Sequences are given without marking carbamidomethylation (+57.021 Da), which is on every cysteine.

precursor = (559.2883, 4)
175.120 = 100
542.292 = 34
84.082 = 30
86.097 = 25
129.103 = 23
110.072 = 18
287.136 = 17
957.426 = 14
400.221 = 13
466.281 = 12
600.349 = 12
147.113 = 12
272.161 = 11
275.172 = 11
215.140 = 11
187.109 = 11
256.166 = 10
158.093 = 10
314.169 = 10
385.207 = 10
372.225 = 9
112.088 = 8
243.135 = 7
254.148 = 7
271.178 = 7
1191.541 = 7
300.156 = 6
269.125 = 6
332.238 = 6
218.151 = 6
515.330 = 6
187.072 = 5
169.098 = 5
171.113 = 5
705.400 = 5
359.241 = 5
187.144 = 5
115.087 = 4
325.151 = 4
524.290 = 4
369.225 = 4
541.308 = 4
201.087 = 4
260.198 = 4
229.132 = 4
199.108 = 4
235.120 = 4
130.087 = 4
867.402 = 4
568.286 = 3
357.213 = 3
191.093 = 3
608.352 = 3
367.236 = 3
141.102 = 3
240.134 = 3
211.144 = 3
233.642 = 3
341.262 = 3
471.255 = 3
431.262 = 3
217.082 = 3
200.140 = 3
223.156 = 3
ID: AAGRPDHHDPHLGPAPAAPPPR [0.90]
Modifications: none; Elemental formula: C98H148N34O27; Calculated monoisotopic mass: 2233.1253 Da; Error: -0.5 ppm; Share of listed intensity explained: 37%; Cleavages seen: 8 of 21; Taxon: Streptomyces rimosus; Order not fixed by the main ion series: A1-D6, H7-D9, P10-H11, L12-A15
Peaks accounted for: 86.10 -> immonium L/I | 110.07 -> immonium H | 112.09 -> immonium R-NH3 | 115.09 -> a2 | 158.09 -> y1-NH3 | 175.12 -> y1 | 233.64 -> y4 2+ | 240.13 -> APA internal | 369.23 -> y3 | 466.28 -> y4 | 568.29 -> b6 | 608.35 -> y6 | 705.40 -> y7 | 957.43 -> b9 | 1191.54 -> b11

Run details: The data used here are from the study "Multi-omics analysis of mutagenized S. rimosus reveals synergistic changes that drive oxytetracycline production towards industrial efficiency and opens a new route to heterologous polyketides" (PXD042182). Species of origin: Streptomyces rimosus subsp. rimosus. Recorded for this sample: material: cells. The digesting enzyme was trypsin. The spectra were recorded on Q Exactive HF. Charge deconvolution was applied to those fragments whose charge was readable.